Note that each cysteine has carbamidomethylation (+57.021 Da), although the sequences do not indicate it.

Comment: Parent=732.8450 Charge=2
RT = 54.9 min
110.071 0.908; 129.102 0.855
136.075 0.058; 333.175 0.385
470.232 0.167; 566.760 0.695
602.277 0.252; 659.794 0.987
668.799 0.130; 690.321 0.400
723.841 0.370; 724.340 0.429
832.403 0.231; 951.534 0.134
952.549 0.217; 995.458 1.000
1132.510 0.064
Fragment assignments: 995.46 b9, 659.79 b12(2+), 110.07 immonium H, 129.10 y1-H2O, 566.76 b10(2+), 724.34 precursor-NH3(2+), 690.32 b6, 333.18 y3, 723.84 precursor-H2O(2+), 602.28 b11(2+), 832.40 b8, 470.23 y4, 1132.51 b10, 136.08 immonium Y
Assignment: RFEAADAAYHADK
Reliability: 0.99
Other candidates: n/a
Modified residues: none
Elemental formula: C64H93N19O21
Calculated monoisotopic mass: 1463.6793 Da
Precursor error: -2.7 ppm
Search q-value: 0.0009
Protein's organism: Pseudomonas putida
Residues the ladder does not order: R1-D6

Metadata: Organism(s): Pseudomonas putida KT2440. Conditions of this sample: strain: PaW85 (KT2440 isogenic); material: whole cells; genotype: truA deletion; medium: M9 glucose + casamino acids; time: mid-log phase. Digestion was done with trypsin. What were the spectra measured on? LTQ Orbitrap XL.